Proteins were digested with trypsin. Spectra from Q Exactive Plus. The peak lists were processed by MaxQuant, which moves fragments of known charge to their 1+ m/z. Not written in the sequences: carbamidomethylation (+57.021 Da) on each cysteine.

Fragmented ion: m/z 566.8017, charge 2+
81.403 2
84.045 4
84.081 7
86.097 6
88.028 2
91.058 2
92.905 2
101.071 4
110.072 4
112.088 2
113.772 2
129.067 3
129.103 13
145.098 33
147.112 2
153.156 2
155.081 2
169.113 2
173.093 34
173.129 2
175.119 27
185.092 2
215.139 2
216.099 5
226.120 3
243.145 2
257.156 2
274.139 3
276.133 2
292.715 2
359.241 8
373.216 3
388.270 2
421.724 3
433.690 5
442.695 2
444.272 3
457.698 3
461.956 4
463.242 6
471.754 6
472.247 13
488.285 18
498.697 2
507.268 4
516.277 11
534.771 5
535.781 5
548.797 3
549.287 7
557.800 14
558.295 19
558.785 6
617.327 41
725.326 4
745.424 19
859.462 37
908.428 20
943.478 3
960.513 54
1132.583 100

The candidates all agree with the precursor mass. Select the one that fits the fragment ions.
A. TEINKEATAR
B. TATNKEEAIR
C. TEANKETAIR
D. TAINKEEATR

B

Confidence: 0.99
Fragment annotation:
84.045 → imm E-H2O
84.081 → imm K-NH3
86.097 → imm L/I
112.088 → imm R-NH3
145.098 → a2
155.081 → b2-H2O
173.093 → b2
175.119 → y1
216.099 → int(TN)
243.145 → int(NK)
274.139 → b3
359.241 → y3
373.216 → y6²⁺
421.724 → y7-NH3²⁺
471.754 → y8-H2O²⁺
472.247 → y8-NH3²⁺
488.285 → y4
507.268 → y9-H2O²⁺
516.277 → b5
557.800 → parent-H2O²⁺
558.295 → parent-NH3²⁺
617.327 → y5
745.424 → y6
859.462 → y7
943.478 → y8-NH3
960.513 → y8